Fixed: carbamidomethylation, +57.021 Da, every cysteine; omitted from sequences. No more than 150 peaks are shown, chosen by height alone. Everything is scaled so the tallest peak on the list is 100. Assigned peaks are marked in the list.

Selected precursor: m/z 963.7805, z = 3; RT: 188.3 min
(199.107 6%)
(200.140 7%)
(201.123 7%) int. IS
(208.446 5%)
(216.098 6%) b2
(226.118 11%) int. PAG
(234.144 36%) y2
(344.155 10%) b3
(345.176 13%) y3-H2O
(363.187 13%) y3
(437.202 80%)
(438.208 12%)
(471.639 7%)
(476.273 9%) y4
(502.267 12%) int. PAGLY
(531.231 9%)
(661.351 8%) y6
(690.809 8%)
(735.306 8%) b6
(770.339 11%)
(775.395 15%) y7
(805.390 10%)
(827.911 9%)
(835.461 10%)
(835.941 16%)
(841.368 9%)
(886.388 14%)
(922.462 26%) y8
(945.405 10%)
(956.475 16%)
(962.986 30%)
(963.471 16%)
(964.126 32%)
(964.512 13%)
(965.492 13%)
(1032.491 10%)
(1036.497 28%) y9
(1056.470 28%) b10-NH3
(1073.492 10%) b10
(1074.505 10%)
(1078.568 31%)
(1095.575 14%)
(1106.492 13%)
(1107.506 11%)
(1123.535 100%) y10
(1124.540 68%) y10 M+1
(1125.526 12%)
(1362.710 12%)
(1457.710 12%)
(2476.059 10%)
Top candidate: TNQYNNPAGLYSSENISNFNNALESK
Estimated confidence: 0.90
Chemical formula: C123H185N35O46; Calculated mass: 2888.3213 Da; Matched intensity: 46%; Taxon: Homo sapiens; Precursor neutral mass: 2888.320 Da

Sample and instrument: The specimen is from Homo sapiens. Recorded for this sample: material: peripheral blood mononuclear cell nuclear extract; treatment: none (nuclear proteome); extract: nuclear extract, FASP digest; method: label-free, SAX fractionation; fraction: SAX pH 6. Fragmentation type: HCD.